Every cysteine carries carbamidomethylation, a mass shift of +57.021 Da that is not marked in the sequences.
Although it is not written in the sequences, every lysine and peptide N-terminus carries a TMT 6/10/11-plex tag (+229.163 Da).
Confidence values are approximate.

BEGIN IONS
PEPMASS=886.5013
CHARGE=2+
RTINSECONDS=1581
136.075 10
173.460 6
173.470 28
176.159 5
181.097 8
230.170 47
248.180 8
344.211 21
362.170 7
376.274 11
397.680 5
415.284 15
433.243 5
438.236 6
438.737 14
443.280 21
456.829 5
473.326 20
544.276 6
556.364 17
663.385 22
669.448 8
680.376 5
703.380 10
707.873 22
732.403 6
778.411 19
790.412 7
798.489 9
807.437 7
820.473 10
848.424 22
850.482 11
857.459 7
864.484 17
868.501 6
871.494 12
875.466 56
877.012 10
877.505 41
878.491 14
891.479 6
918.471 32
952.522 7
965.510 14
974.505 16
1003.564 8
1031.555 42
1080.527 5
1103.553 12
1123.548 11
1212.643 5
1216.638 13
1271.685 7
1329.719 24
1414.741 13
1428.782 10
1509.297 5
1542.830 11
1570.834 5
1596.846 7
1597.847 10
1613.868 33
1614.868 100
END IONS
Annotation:
  376.27 y1 +K
  473.33 y2 +P
  952.52 y7
  1103.55 y8 +E(+21.98)
  1216.64 y9 +I
  1329.72 y10 +L
  1428.78 y11 +V
  344.21 b1 +N
  443.28 b2 +V
  556.36 b3 +L
  669.45 b4 +I
  820.47 b5 +E(+21.98)
  1212.64 b9
  415.28 a2
  230.17 intact tag
Best hit: NVLIESTFGSPK with a sodium ion in place of a proton (+21.982 Da); the site is not settled
Chance of being right: 0.90
Protein: Mitochondrial heat shock protein 60-like protein (CTHT_0006080, G0RYB3)
Position in protein: 63-74
Taxon: Chaetomium thermophilum
Precursor neutral mass: 1770.988 Da

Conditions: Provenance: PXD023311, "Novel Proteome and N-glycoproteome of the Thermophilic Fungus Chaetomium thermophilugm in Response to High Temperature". Source organism: Thermochaetoides thermophila. Digestion enzyme: trypsin. Spectra from Q Exactive Plus, fragmentation method HCD.